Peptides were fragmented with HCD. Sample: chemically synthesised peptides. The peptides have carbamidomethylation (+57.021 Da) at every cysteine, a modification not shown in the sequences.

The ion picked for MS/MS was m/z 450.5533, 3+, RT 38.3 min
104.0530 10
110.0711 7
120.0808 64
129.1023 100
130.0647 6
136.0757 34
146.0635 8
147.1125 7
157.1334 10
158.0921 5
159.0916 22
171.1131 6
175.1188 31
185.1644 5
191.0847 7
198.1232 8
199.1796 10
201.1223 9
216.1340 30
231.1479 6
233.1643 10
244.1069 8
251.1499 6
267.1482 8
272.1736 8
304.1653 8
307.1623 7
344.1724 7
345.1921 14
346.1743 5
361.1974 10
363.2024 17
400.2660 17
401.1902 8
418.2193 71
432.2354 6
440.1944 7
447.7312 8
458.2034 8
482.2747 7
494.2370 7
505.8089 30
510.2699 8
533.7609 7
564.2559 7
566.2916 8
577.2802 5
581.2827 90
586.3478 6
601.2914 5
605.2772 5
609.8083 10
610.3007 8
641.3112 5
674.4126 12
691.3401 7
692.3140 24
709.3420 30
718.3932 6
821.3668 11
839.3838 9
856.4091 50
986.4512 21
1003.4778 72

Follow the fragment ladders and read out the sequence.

A neutral mass of 1348.638 Da follows from the precursor at m/z 450.5533 with charge 3+.

y series (read from the C-terminus; start 19.018, water plus a proton):
y1 175.1188: +156.1010 = R
y2 361.1974: +186.0786 = W
y3 418.2193: +57.0219 = G
y4 581.2827: +163.0634 = Y
y5 709.3420: +128.0593 = Q
y6 856.4091: +147.0671 = F
y7 1003.4778: +147.0687 = F
The whole peptide (MH+) lies 346.17 above the last y ion, matching an open gap

So far the sequence reads <gap 346.17>FFQYGWR, with masses in place of the unread parts.

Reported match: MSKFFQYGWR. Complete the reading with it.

The gap of 346.17 is MSK, calculated 346.167.
The whole peptide comes to 1348.639 Da, against 1348.638 measured.

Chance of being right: 99%
Matched peaks: 104.0530 = immonium M; 120.0808 = immonium F; 136.0757 = immonium Y; 158.0921 = y1-NH3+; 159.0916 = immonium W; 175.1188 = y1+; 191.0847 = a2+; 198.1232 = int. SK-H2O; 216.1340 = int. SK; 244.1069 = int. GW; 344.1724 = y2-NH3+; 345.1921 = int. SKF-H2O; 361.1974 = y2+; 363.2024 = int. SKF; 401.1902 = y3-NH3+; 418.2193 = y3+; 458.2034 = b7-NH3++; 510.2699 = int. SKFF; 564.2559 = y4-NH3+; 566.2916 = y8++; 581.2827 = y4+; 601.2914 = y9-NH3++; 609.8083 = y9++; 641.3112 = b5+; 692.3140 = y5-NH3+; 709.3420 = y5+; 839.3838 = y6-NH3+; 856.4091 = y6+; 986.4512 = y7-NH3+; 1003.4778 = y7+